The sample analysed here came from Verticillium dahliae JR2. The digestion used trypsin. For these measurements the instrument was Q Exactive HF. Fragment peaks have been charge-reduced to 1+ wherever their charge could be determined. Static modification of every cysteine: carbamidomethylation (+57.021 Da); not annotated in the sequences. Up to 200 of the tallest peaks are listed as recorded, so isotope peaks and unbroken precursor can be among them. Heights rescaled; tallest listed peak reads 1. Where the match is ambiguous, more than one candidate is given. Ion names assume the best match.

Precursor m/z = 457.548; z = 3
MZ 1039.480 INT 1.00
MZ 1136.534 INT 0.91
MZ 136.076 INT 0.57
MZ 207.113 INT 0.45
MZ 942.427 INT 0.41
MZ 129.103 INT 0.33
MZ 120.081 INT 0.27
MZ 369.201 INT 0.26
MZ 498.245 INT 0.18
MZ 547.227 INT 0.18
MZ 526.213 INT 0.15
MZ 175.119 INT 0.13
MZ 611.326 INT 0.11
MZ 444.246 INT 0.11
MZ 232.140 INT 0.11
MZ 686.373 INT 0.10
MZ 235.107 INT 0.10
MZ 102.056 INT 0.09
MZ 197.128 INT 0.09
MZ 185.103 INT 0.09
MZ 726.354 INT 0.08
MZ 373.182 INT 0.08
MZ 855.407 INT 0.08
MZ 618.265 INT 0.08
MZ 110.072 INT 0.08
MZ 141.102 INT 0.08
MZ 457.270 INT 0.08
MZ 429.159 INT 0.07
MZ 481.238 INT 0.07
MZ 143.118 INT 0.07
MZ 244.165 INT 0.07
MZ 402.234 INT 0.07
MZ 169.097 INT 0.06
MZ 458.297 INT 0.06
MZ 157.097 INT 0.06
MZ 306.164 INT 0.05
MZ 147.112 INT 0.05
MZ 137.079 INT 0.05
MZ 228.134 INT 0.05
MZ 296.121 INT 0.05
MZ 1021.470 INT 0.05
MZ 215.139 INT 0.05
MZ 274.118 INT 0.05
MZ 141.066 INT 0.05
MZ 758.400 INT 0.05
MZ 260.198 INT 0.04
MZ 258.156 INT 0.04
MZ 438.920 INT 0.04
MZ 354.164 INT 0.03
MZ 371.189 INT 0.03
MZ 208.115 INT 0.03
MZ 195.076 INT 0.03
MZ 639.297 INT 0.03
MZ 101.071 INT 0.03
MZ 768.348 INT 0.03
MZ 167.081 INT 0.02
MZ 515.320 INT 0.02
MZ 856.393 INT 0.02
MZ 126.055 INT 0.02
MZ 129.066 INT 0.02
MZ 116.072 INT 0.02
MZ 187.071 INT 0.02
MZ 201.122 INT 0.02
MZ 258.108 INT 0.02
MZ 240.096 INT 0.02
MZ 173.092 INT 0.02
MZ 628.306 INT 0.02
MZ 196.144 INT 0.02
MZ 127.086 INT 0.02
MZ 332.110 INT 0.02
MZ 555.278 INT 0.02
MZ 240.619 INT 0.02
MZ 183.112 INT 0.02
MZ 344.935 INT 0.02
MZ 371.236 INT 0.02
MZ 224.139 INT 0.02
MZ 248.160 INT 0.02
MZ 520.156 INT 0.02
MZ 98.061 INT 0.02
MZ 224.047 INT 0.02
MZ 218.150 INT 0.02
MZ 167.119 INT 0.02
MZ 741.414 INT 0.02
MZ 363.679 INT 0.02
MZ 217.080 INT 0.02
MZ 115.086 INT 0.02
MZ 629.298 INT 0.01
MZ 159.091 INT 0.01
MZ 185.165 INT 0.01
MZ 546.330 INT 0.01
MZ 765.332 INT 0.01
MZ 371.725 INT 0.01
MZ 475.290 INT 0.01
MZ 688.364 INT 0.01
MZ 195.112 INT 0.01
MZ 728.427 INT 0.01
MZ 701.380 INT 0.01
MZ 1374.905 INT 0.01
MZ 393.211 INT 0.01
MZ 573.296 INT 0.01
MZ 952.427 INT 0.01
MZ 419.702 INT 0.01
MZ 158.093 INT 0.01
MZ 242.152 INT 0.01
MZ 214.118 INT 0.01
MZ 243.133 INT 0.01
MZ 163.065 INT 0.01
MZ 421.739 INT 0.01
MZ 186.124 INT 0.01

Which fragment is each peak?
Imm-E = 102.056 | Imm-H = 110.072 | Imm-Y = 136.076 | Imm-Y M+1 = 137.079 | internal-AP-CO = 141.102 | y1-NH3 = 158.093 | internal-PP-CO = 167.119 | internal-AP = 169.097 | y1 = 175.119 | y3^2 = 185.103 | internal-PP = 195.112 | a2 = 207.113 | a2 M+1 = 208.115 | internal-IE-CO = 215.139 | internal-SE = 217.080 | y2 = 232.140 | b2 = 235.107 | y4-H2O^2 = 240.619 | internal-IE = 243.133 | y5^2 = 306.164 | internal-SED = 332.110 | y6^2 = 363.679 | y3 = 369.201 | internal-PSED = 429.159 | y4 = 498.245 | internal-PPSED = 526.213 | y5 = 611.326 | internal-PPSEDI = 639.297 | y6 = 726.354 | y8 = 942.427 | y9-H2O = 1021.470 | y9 = 1039.480 | y10 = 1136.534

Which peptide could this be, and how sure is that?
YAPPSEDIEHGR
Estimated probability: 99%

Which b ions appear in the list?
b2.